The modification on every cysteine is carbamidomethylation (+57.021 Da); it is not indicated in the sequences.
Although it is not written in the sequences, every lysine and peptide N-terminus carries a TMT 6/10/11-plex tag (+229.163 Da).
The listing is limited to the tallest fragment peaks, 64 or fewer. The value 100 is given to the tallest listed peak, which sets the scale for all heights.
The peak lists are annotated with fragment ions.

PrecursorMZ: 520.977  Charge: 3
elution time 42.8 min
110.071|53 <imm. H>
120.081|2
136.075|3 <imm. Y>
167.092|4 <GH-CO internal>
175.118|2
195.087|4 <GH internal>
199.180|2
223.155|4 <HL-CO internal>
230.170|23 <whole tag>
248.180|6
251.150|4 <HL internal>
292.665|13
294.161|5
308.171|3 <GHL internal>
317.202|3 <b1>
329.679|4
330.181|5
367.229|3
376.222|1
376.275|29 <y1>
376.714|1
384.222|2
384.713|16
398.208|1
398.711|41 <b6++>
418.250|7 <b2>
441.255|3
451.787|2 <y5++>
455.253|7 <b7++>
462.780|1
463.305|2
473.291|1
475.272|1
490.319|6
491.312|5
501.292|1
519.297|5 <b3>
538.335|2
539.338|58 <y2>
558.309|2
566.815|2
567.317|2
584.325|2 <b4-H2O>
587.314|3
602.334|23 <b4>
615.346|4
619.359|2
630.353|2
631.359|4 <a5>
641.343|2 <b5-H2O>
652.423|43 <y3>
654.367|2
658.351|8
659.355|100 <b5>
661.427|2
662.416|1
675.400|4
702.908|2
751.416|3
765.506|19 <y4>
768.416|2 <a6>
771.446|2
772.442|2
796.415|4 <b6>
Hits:
1) STTT(-h2o)GHLIYK (85%)
Calculated mass: 1559.9077 Da | Measured neutral mass: 1559.909 Da | Stretches of unproven order: none

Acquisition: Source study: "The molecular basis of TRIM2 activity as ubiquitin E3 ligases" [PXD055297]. Species in the dataset: Homo sapiens and Mus musculus. Conditions of this sample: method: TMT isobaric labelling, high pH reversed-phase fractionation, nanoLC-MS/MS DDA; fraction: fraction 3. Protein digestion was performed with trypsin. Fragmentation technique: HCD.